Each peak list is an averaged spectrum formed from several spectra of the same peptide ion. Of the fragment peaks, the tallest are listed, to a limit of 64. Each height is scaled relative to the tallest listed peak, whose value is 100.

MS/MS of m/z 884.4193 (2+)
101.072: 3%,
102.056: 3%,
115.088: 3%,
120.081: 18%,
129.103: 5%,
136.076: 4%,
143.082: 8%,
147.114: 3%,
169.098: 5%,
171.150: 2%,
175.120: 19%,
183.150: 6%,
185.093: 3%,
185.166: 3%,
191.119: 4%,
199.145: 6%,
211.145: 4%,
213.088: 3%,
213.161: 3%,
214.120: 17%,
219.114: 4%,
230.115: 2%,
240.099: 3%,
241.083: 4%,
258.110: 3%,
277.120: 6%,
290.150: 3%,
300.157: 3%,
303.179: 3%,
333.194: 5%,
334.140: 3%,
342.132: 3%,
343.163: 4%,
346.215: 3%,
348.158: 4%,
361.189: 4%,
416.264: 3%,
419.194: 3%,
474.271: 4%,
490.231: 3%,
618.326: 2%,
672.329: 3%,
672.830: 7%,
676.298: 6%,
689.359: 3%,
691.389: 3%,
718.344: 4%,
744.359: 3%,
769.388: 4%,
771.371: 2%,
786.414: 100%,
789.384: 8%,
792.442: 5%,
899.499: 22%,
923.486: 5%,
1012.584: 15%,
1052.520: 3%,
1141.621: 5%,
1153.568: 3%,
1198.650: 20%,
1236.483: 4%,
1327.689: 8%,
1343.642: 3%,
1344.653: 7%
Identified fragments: y1 +R = 175.120, y2 +D = 290.150, y5 +SQI = 618.326, y6 +A = 689.359, y7 +P = 786.414, y8 +I = 899.499, y9 +L = 1012.584, y10 +E = 1141.621, y11 +G = 1198.650, b2 +AA = 143.082, b3 +A = 214.120, b4 +F = 361.189, y6-NH3 = 672.329, y7-NH3 = 769.388, a2 = 115.088, a4 = 333.194, internal PA = 169.098, internal IP-CO = 183.150, internal AF-CO = 191.119, internal IP = 211.145, internal AF = 219.114, internal GEL = 300.157, imm Q = 101.072, imm E = 102.056, imm F = 120.081
Peptide call: AAAFE[Phospho]GELIPASQIDR
Posterior probability: 99%
Lower-ranked matches: none
Modified residues: phosphorylation on E5
Bonds covered: 12 of 15
Protein match: Large ribosomal subunit protein uL10 (rplJ, P0A7J3)
Protein positions: 110-125
Taxon: Escherichia coli

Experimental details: Sample source (organism): Escherichia coli. Fragmented by HCD.